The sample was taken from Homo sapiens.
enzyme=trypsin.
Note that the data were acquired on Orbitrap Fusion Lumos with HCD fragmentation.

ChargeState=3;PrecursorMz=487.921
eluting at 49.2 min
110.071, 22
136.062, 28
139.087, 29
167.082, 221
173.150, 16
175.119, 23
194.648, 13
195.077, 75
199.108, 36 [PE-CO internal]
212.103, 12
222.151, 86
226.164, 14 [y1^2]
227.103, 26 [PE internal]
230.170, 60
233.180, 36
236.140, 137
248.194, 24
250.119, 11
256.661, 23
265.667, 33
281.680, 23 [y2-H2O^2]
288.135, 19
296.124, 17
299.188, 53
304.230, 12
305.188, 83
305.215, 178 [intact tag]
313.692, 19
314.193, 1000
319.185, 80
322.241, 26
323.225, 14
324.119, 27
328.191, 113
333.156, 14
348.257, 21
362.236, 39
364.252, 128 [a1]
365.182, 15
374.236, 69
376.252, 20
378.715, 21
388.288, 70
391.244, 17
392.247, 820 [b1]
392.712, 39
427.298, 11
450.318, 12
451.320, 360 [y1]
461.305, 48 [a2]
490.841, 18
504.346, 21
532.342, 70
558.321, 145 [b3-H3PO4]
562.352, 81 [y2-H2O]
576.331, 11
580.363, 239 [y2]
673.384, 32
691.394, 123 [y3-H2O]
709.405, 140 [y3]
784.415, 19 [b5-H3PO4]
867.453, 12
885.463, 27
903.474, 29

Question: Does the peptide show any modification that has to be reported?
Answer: Yes, this peptide carries a TMTpro tag on the N-terminus, phosphorylation on S3 and a TMTpro tag on K7.

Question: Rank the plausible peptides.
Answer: [TMTpro]-SPS[Phospho]PEEK[TMTpro]
Confidence: high
Runners-up: none in contention

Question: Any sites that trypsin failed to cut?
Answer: None.

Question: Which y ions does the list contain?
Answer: y1, y2 and y3.